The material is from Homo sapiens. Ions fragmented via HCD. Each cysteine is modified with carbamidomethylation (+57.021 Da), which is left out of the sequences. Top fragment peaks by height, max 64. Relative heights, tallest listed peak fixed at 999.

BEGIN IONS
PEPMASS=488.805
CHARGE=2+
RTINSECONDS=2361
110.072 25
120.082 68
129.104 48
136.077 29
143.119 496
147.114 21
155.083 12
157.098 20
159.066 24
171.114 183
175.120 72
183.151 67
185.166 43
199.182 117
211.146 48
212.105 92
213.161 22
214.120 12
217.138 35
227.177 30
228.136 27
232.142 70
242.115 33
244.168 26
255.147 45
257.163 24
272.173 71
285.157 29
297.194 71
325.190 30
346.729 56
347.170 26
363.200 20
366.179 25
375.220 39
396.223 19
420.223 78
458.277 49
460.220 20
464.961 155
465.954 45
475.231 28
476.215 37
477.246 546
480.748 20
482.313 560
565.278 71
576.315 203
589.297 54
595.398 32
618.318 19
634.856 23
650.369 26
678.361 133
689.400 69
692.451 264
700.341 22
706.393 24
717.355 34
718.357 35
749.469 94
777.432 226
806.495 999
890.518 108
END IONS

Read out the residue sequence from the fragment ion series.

The precursor ion (m/z 488.805, charge 2+) has a neutral mass of 975.595 Da.

From a start of water plus a proton (19.018), the y ions read from the C-terminal end:
y1 175.120: +156.102 = R
y2 272.173: +97.053 = P
y4 482.313: +210.140 = a gap that fits L/I + P (order open)
y5 595.398: +113.085 = L/I
y6 692.451: +97.053 = P
y7 749.469: +57.018 = G
y8 806.495: +57.026 = G
From the final y ion to the full peptide (MH+): 170.11 = a gap that fits A + V, or G + L/I (order open)

b series (read from the N-terminus; start 1.007, a proton):
b2 171.114: +170.107 = a gap that fits A + V, or G + L/I (order open)
b3 228.136: +57.022 = G
b4 285.157: +57.021 = G

Together the steps give <gap 170.107>GGPL<gap 210.140>PR, with each open stretch written as its mass. Read L as L or I.

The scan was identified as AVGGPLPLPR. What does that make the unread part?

Gap 170.107 -> AV (170.106)
Gap 210.140 -> PL (210.137)
The peptide's calculated mass is 975.587 Da.

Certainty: firm
Annotated peaks:
175.120,y1
272.173,y2
482.313,y4
595.398,y5
692.451,y6
346.729,y6^2
749.469,y7
806.495,y8
171.114,b2
228.136,b3
285.157,b4
255.147,y2-NH3
143.119,a2
257.163,a4
129.104,VG-CO internal
155.083,GP internal
157.098,VG internal
183.151,PL-CO internal
211.146,PL internal
212.105,GGP internal
214.120,VGG internal
325.190,GGPL internal